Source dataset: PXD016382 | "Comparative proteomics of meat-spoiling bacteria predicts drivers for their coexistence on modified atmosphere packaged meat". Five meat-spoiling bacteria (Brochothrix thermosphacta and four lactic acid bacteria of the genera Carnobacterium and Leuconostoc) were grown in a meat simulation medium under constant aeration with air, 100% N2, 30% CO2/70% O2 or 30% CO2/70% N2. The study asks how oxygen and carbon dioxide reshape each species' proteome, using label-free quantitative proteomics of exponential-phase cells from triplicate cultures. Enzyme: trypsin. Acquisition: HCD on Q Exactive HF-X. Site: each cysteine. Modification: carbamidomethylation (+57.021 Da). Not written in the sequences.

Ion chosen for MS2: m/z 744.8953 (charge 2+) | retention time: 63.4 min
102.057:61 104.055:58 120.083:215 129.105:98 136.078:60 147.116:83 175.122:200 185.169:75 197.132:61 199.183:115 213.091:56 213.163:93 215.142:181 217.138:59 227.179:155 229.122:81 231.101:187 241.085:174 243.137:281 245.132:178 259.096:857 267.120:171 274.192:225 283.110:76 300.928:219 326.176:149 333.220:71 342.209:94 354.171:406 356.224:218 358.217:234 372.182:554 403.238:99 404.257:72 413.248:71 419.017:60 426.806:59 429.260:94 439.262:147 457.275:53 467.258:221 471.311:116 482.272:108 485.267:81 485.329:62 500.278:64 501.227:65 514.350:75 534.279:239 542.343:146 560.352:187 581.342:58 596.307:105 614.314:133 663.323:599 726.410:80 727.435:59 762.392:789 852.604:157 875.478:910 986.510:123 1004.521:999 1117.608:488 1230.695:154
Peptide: EELLELVEMEVR [0.50]; else EELIELVEMEVR [0.50]
Mass alone cannot separate the I and L versions.
Precursor neutral mass: 1487.776 Da
Fragment matches for the first candidate:
| m/z | ion |
|---|---|
| 175.122 | y1 |
| 274.192 | y2 |
| 403.238 | y3 |
| 534.279 | y4 |
| 663.323 | y5 |
| 762.392 | y6 |
| 875.478 | y7 |
| 1004.521 | y8 |
| 1117.608 | y9 |
| 1230.695 | y10 |
| 259.096 | b2 |
| 372.182 | b3 |
| 485.267 | b4 |
| 614.314 | b5 |
| 986.510 | y8-H2O |
| 241.085 | b2-H2O |
| 354.171 | b3-H2O |
| 467.258 | b4-H2O |
| 596.307 | b5-H2O |
| 102.057 | a1 |
| 231.101 | a2 |
| 457.275 | a4 |
| 185.169 | internal LV-CO |
| 199.183 | internal LL-CO |
| 213.163 | internal LV |
| 215.142 | internal EL-CO |
| 227.179 | internal LL |
| 229.122 | internal VE |
| 243.137 | internal EL |
| 342.209 | internal ELV |
| 356.224 | internal ELL |
| 104.055 | imm M |